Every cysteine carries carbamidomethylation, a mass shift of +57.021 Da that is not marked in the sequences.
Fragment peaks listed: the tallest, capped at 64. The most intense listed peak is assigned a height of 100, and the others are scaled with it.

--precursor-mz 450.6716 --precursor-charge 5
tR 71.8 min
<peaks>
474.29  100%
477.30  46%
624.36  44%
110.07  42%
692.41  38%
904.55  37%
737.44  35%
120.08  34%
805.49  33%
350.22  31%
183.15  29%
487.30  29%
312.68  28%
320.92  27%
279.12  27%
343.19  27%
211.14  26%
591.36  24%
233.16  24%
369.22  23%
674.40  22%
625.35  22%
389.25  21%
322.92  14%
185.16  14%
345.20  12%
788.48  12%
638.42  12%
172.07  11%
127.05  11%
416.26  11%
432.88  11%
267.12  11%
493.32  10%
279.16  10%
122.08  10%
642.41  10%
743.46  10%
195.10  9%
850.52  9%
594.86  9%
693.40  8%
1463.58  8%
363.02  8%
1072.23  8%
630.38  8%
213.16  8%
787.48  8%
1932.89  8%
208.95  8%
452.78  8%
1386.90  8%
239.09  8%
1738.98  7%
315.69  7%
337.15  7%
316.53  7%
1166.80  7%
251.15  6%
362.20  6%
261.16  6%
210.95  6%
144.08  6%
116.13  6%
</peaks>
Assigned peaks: 416.26 (y3) | 487.30 (y4) | 624.36 (y5) | 312.68 (y5++) | 737.44 (y6) | 369.22 (y6++) | 850.52 (y7) | 474.29 (y8++) | 316.53 (y8+++) | 213.16 (b2) | 350.22 (b3) | 591.36 (b5) | 692.41 (b6) | 805.49 (b7) | 904.55 (b8) | 452.78 (b8++) | 594.86 (b11++) | 674.40 (b6-H2O) | 787.48 (b7-H2O) | 185.16 (a2) | 144.08 (int(NG-CO)) | 172.07 (int(NG)) | 183.15 (int(PL-CO)) | 211.14 (int(PL)) | 251.15 (int(HL)) | 343.19 (int(LQT)) | 110.07 (immonium H)
Sequence: LVHLQTLVLNGNPLLHAQLR
Match confidence: very strong
Modified residues: none | Precursor error: +2.1 ppm | Share of listed intensity explained: 59% | Backbone bonds with an ion: 13 of 19 | Source protein: Protein flightless-1 homolog (FLII, Q13045) | Residues: 173-192

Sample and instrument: The origin of the sample is Homo sapiens. The study asks which proteins lenalidomide targets for ubiquitination and degradation in myeloid cells relevant to del(5q) myelodysplastic syndrome. Triplex SILAC-labelled cells treated with DMSO or lenalidomide at several doses were mixed and analysed both after diGly (K-ε-GG) ubiquitin remnant enrichment and at the whole proteome level, each with two label-swapped replicates and basic reversed-phase fractionation. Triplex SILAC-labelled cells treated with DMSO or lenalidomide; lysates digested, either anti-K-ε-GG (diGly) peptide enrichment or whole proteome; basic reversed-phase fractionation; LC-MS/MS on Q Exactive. Enzyme: trypsin. The spectra were recorded with HCD fragmentation.